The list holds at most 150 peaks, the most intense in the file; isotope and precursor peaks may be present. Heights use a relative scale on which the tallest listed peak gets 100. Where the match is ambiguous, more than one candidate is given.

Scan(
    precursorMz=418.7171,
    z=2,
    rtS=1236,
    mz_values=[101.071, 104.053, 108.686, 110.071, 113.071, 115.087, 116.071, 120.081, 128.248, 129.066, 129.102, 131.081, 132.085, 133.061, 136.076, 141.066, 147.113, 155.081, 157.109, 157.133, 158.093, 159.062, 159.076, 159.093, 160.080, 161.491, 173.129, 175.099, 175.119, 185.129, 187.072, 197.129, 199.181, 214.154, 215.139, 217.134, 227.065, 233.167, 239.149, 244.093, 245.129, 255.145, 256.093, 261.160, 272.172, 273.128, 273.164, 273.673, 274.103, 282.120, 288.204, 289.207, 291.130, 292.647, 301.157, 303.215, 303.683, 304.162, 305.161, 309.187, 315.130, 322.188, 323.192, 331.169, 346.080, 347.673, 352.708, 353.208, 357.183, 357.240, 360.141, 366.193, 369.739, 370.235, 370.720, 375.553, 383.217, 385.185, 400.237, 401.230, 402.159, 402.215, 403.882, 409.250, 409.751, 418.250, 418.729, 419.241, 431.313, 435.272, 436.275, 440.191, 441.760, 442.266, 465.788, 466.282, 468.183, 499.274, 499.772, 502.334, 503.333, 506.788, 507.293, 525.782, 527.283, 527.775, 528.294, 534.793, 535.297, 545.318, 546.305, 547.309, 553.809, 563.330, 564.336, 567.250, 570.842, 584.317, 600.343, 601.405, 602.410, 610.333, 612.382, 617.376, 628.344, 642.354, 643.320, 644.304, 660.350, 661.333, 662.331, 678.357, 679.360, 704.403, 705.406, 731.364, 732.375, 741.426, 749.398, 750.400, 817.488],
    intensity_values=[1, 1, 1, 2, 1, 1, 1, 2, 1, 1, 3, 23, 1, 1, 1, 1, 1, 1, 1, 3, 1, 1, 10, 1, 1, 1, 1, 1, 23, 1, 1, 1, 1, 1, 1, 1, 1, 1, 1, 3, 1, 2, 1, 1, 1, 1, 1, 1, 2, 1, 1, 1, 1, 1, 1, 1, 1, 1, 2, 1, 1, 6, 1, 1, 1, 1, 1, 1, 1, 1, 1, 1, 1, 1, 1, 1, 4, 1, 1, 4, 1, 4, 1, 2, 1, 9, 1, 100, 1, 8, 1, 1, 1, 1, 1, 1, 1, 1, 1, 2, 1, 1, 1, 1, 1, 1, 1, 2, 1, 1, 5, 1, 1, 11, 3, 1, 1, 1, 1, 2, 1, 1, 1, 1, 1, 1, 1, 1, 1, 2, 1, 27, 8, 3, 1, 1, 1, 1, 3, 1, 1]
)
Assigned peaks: 175.119 (y1 +R), 322.188 (y2 +F), 435.272 (y3 +L), 563.330 (y4 +Q), 678.357 (y5 +D), 749.398 (y6 +A), 159.076 (b2 +SA), 274.103 (b3 +D), 402.159 (b4 +Q), 157.109 (y1-H2O), 158.093 (y1-NH3), 305.161 (y2-NH3), 545.318 (y4-H2O), 546.305 (y4-NH3), 660.350 (y5-H2O), 661.333 (y5-NH3), 331.169 (y5-NH3++), 732.375 (y6-NH3), 366.193 (y6-H2O++), 141.066 (b2-H2O), 256.093 (b3-H2O), 644.304 (b6-H2O), 131.081 (a2), 187.072 (internal AD), 233.167 (internal LF-CO), 244.093 (internal DQ), 261.160 (internal LF), 315.130 (internal ADQ), 101.071 (imm(Q)), 120.081 (imm(F)), 132.085 (a2 isotope), 160.080 (b2 isotope), 323.192 (y2 isotope), 436.275 (y3 isotope), 547.309 (y4-NH3 isotope), 564.336 (y4 isotope), 662.331 (y5-NH3 isotope), 679.360 (y5 isotope), 750.400 (y6 isotope)
Peptide call: SADQLFR - confident
PTMs: none
Mass error: +1.0 ppm
Share of listed intensity explained: 44%
Bonds covered: 6 of 6
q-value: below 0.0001
Measured neutral mass: 835.420 Da
Apparently also in the isolation window: VRVDGTLLLSADKKR (4+, m/z 418.50): 303.215 (y2), 617.376 (y5), 628.344 (b6), 704.403 (y6), 741.426 (b7), 817.488 (y7)

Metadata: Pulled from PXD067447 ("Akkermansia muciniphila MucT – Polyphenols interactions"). The sample under study is from Akkermansia muciniphila ATCC BAA-835. Sample conditions: strain: MucT (ATCC BAA-835); material: cells; medium: basal medium; treatment: vehicle control; time: 21 h. The enzyme used for digestion was trypsin. The peptide ions were fragmented by HCD; the mass spectrometer was Orbitrap Exploris 480.